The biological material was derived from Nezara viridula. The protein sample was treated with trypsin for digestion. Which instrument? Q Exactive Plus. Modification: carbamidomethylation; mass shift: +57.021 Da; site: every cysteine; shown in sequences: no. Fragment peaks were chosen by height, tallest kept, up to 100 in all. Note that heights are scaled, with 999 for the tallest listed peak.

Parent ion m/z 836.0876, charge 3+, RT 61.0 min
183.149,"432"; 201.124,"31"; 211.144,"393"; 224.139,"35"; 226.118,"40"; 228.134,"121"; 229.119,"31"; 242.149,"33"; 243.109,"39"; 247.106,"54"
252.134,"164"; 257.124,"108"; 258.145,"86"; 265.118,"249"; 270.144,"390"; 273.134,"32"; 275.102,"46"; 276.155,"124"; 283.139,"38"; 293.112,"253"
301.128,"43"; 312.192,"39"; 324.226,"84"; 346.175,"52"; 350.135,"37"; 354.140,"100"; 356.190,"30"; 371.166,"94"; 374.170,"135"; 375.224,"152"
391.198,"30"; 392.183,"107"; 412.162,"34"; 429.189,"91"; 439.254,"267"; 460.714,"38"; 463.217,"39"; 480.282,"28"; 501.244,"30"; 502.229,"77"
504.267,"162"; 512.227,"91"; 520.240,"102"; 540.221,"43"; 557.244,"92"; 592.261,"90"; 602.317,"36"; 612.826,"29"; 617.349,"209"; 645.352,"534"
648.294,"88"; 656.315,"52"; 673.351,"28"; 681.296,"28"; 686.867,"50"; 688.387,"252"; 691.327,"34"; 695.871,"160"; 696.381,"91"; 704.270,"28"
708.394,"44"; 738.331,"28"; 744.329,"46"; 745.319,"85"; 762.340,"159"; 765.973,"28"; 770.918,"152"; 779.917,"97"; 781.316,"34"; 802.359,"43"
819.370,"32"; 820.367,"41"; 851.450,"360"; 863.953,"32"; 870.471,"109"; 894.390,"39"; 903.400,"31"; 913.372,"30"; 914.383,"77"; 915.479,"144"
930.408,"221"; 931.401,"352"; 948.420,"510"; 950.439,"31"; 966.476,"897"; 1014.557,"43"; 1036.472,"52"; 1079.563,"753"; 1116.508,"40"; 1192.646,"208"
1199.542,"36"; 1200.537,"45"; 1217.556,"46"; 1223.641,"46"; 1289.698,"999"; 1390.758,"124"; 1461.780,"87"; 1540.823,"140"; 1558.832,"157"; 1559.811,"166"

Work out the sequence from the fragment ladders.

The neutral mass of the precursor (m/z 836.0876, 3+) is 2505.241 Da.

The y ladder begins at 19.018 (water plus a proton) and is read from the C-terminus:
y2 276.155: +257.137 = a gap that may be E + K, or R + T (this step gives no order)
y3 375.224: +99.069 = V
y4 504.267: +129.043 = E
y5 617.349: +113.082 = L/I
y6 688.387: +71.038 = A
y7 851.450: +163.063 = Y
y8 966.476: +115.026 = D
y9 1079.563: +113.087 = L/I
y10 1192.646: +113.083 = L/I
y11 1289.698: +97.052 = P
y13 1461.780: +172.082 = a gap that may be A + T (this step gives no order)
y14 1558.832: +97.052 = P
The gap from the last y ion to the whole peptide (MH+) is 947.42, which corresponds to unidentified residues

b ladder as read from the N-terminus, with a proton (1.007) as the base:
b2 293.112: +292.105 = a gap that may be E + Y (this step gives no order)
b3 392.183: +99.071 = V
b4 520.240: +128.057 = Q
b5 648.294: +128.054 = Q
b6 762.340: +114.046 = N
b7 948.420: +186.080 = W
b9 1116.508: +168.088 = a gap that may be A + P (this step gives no order)
b10 1217.556: +101.048 = T

Across the two ladders, b 1116.508 to the complement of y 1461.780: 71.03 = A

These singly charged ions give only part of the sequence: {292.105}VQQNWPATPLLDYALEV{257.137}. Any L could be I.

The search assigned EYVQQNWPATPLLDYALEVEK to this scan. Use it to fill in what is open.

EY weighs 292.106, for the gap of 292.105.
EK weighs 257.138, for the gap of 257.137.
Total: 2505.243 Da calculated, 2505.241 Da from the precursor.

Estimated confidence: very high, 99%
Ions assigned:
183.149 int PL-CO
201.124 int LD-CO
211.144 int PL
228.134 int VQ
229.119 int LD
243.109 int QN
252.134 int PAT-H2O
257.124 int QQ
258.145 y2-H2O
265.118 a2
270.144 int PAT
273.134 int NW-CO
275.102 b2-H2O
276.155 y2
293.112 b2
301.128 int NW
312.192 int TPL
324.226 int PLL
350.135 int DYA
356.190 int VQQ
371.166 int QQN
374.170 b3-H2O
375.224 y3
391.198 int YVQ
392.183 b3
429.189 int QNW
439.254 int PLLD
463.217 int LDYA
480.282 int PATPL
502.229 b4-H2O
504.267 y4
520.240 b4
557.244 int QQNW
602.317 int PLLDY
617.349 y5
645.352 y11^2+
648.294 b5
673.351 int PLLDYA
686.867 y12-H2O^2+
688.387 y6
695.871 y12^2+
744.329 b6-H2O
745.319 b6-NH3
762.340 b6
770.918 y14-H2O^2+
779.917 y14^2+
851.450 y7
863.953 y15-H2O^2+
930.408 b7-H2O
931.401 b7-NH3
948.420 b7
966.476 y8
1079.563 y9
1116.508 b9
1192.646 y10
1199.542 b10-H2O
1200.537 b10-NH3
1217.556 b10
1289.698 y11
1461.780 y13
1540.823 y14-H2O
1558.832 y14
Probably co-isolated: FPAADGVIVPGAGAFVAALETCSER (3+, m/z 835.76): y6 781.316, b9 870.471, y9 1036.472, b14 1223.641